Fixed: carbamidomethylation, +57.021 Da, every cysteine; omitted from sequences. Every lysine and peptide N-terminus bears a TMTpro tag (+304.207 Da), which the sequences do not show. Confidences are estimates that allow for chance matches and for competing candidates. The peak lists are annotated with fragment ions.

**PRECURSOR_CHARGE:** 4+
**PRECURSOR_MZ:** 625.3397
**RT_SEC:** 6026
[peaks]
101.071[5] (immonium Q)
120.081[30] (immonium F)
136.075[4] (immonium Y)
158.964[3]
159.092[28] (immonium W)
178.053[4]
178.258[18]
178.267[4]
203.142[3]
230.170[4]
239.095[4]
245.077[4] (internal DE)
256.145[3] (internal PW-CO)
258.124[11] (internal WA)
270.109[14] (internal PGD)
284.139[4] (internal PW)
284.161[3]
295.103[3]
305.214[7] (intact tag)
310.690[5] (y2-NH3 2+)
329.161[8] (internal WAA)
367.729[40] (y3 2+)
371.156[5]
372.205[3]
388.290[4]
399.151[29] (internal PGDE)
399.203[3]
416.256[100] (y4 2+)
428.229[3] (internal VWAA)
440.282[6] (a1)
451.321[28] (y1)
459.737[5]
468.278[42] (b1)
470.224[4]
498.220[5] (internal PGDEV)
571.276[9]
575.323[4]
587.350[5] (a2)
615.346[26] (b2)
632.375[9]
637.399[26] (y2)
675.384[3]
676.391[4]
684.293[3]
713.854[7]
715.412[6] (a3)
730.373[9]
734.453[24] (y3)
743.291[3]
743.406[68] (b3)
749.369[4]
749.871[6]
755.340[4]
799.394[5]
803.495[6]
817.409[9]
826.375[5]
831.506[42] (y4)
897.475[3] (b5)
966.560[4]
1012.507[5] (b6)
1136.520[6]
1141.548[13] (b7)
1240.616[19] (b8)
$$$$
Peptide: YFQPGDEVWAAVPPWK
Match probability: 99%
Modifications: only the fixed ones
Chemical formula: C109[13C]14H174N22[15N]4O29
Theoretical neutral mass: 2497.3291 Da
Precursor mass error: +0.2 ppm
Cleavages seen: 11 of 15
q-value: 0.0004
From protein: NAD(P)H oxidoreductase RTN4IP1, mitochondrial (Rtn4ip1, Q924D0)
Precursor neutral mass: 2497.330 Da
Order not fixed by the main ion series: P4-G5, W9-V12

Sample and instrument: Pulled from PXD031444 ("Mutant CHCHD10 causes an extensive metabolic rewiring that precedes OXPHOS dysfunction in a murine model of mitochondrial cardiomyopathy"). Biological source: Mus musculus. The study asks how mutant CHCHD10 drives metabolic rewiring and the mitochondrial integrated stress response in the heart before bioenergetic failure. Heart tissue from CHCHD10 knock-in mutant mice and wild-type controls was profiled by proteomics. Recorded for this sample: material: heart. Proteins were subjected to digestion with trypsin. How were the spectra acquired? On Orbitrap Fusion Lumos, using HCD.